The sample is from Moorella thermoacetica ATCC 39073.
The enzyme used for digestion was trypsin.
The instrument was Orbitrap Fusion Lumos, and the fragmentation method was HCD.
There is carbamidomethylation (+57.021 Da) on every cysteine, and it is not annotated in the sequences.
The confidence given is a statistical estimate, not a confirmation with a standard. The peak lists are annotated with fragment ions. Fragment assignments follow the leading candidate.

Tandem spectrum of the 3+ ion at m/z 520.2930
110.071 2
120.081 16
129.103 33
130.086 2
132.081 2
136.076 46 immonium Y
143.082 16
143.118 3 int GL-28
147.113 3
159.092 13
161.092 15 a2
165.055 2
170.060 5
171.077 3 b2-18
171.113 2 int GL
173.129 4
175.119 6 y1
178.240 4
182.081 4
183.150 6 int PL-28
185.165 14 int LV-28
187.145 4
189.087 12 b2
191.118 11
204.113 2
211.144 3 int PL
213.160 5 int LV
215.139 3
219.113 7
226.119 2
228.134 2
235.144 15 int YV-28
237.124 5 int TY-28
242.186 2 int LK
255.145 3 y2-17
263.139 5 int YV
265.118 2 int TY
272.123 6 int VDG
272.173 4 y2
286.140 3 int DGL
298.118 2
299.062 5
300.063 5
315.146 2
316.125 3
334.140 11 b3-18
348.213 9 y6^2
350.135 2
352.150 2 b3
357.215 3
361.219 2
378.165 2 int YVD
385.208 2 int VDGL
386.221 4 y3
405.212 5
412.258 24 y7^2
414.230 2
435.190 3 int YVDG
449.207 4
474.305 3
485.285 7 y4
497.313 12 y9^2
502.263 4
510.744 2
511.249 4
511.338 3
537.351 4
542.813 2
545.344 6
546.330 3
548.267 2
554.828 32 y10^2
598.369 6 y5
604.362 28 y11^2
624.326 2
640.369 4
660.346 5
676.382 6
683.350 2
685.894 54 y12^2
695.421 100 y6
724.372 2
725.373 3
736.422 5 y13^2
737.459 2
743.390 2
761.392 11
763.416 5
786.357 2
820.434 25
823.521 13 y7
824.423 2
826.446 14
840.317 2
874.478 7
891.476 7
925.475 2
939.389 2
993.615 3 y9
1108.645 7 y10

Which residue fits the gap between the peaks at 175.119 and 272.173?
The residue mass of proline (P) is 97.053, which matches the gap of 97.054.

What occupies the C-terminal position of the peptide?
Arginine, symbol R.

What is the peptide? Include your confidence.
{"STYVDGLKPLVNPR": "99%"}
Probable co-eluting peptide: WQASPIITGAHTFK, charge 3, m/z 519.61; its peaks: y1 147.11, b2 315.15, y6 660.35, b6 683.35, y7 761.39, y8 874.48